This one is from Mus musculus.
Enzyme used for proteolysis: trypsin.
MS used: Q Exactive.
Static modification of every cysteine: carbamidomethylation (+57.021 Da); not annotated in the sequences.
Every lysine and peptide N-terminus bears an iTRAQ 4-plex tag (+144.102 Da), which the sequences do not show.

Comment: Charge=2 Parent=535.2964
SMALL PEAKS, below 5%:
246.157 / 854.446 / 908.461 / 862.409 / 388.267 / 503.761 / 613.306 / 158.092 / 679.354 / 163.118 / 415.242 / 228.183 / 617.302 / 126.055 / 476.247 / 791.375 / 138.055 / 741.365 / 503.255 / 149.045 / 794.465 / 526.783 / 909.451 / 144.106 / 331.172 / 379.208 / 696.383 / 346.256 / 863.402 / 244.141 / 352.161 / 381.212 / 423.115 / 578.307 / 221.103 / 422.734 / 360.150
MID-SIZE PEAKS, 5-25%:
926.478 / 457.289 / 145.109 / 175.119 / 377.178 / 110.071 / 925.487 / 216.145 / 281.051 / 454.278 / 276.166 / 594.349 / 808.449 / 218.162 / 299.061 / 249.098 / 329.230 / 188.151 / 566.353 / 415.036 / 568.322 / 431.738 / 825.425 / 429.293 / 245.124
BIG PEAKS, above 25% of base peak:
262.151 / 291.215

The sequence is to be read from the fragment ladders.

Since the precursor at m/z 535.2964 has charge 2+, its neutral mass is 1068.578 Da.

y-ion series, C-terminus onward, starting at 19.018 (water plus a proton):
y1 175.119: +156.101 = R
y2 262.151: +87.032 = S
y3 377.178: +115.027 = a mass that would fit D
y4 476.247: +99.069 = V
y5 613.306: +137.059 = H
y6 741.365: +128.059 = Q
y7 854.446: +113.081 = L/I
MH+ minus the last y ion: 215.14 = A with the terminal +144.10

b ladder (N-terminus first), start = proton (1.007):
b1 216.145: +215.138 = A with the terminal +144.10
b2 329.230: +113.085 = L/I
b3 457.289: +128.059 = Q
b4 594.349: +137.060 = H
b6 808.449: +214.100 = a gap that fits D + V (order open)
Difference between MH+ less water and the last b ion: 243.13 = a gap that fits R + S (order open)

That gives ALQHV{115.027}SR; these steps do not settle the rest. Leu and Ile weigh the same, so both are written L.

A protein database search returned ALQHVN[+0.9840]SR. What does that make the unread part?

115.027 = N[+0.9840] (calculated 115.027)
Total: 1068.580 Da calculated, 1068.578 Da from the precursor.

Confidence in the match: confident
Fragment assignments:
mz,ion
110.071,immonium H
145.109,intact tag
158.092,y1-NH3
175.119,y1
188.151,a1
216.145,b1
244.141,y2-H2O
245.124,y2-NH3
262.151,y2
329.230,b2
352.161,int. HVN[+0.9840]
360.150,y3-NH3
377.178,y3
379.208,int. LQH
429.293,a3
457.289,b3
476.247,y4
526.783,precursor-NH3++
566.353,a4
594.349,b4
613.306,y5
741.365,y6
808.449,b6
854.446,y7